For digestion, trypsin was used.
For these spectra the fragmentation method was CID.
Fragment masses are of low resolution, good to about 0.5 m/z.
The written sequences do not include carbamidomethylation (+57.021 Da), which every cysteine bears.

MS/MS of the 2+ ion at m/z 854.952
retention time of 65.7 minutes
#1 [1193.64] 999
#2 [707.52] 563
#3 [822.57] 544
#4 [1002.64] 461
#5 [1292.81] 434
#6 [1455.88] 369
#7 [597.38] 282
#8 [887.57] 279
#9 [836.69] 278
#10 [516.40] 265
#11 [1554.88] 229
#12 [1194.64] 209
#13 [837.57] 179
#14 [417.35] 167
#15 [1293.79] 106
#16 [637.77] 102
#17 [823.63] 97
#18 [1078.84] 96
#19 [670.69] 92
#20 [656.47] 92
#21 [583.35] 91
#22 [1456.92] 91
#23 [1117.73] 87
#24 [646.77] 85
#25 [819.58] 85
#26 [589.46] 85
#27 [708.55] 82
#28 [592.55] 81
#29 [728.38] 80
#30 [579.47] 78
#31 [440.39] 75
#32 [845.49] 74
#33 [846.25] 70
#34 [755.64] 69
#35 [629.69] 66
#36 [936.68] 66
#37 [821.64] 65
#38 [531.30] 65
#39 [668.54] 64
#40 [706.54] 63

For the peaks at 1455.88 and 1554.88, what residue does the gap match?
A gap of 99.00 fits valine (V), residue mass 99.07.

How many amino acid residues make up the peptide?
Length: 15 residues.

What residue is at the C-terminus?
Lysine (K)

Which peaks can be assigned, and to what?
417.35 = y3; 516.40 = y4; 592.55 = b5; 597.38 = b11++; 706.54 = y13-H2O++; 707.52 = b6; 708.55 = b6 M+1; 728.38 = b13++; 755.64 = y7-H2O; 822.57 = b7; 823.63 = b7 M+1; 887.57 = y8; 936.68 = b8; 1002.64 = y9; 1117.73 = y10; 1193.64 = b11; 1194.64 = b11 M+1; 1292.81 = b12; 1293.79 = b12 M+1; 1455.88 = b13; 1456.92 = b13 M+1; 1554.88 = b14

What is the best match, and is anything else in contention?
#1 LR[Label:13C(6)15N(4)]NVVDDNAADVYVK[Label:13C(6)15N(2)] (confidence 99%)

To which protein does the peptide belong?
Cysteine synthase (cysK, P63870), residues 21 to 35.

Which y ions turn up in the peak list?
y3, y4, y8, y9 and y10.

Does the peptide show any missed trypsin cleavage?
None.

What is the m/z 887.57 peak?
m/z 887.57 = y8; the last 8 residues (NAADVYVK), charge 1+.